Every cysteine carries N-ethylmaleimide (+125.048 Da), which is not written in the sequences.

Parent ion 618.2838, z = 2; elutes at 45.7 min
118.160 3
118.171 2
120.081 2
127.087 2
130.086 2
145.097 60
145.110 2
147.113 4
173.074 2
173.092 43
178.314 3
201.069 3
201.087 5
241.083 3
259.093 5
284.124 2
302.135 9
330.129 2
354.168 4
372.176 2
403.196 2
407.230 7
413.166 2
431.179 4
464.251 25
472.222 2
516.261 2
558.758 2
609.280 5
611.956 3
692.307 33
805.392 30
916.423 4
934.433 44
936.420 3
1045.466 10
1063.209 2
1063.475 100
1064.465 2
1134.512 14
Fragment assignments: 130.086 is y(1)-NH3; 145.097 is a(2); 147.113 is y(1); 173.092 is b(2); 201.087 is internal-AE; 241.083 is internal-EE-H2O; 259.093 is internal-EE; 284.124 is b(3)-H2O; 302.135 is b(3); 330.129 is internal-AEE; 354.168 is internal-EEL-H2O; 372.176 is internal-EEL; 403.196 is y(6)^2; 407.230 is y(3); 413.166 is b(4)-H2O; 431.179 is b(4); 464.251 is y(4); 558.758 is y(9)-H2O^2; 609.280 is parent-H2O^2; 692.307 is y(5); 805.392 is y(6); 916.423 is y(7)-H2O; 934.433 is y(7); 1045.466 is y(8)-H2O; 1063.475 is y(8); 1134.512 is y(9)
Best candidate: TAEELCGPYK
Match confidence: 99%
Modified residues: only the fixed ones | Share of listed intensity explained: 93% | Bond coverage: 8 of 9 | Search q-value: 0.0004 | Measured neutral mass: 1234.553 Da

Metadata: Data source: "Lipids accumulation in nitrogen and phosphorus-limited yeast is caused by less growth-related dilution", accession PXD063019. Species in the dataset: Yarrowia lipolytica and Rhodotorula toruloides. Recorded for this sample: strain: IFO0880; material: cells; method: label-free data-dependent acquisition, Orbitrap Fusion Lumos. Digestion of the proteins employed trypsin. Which fragmentation method? HCD.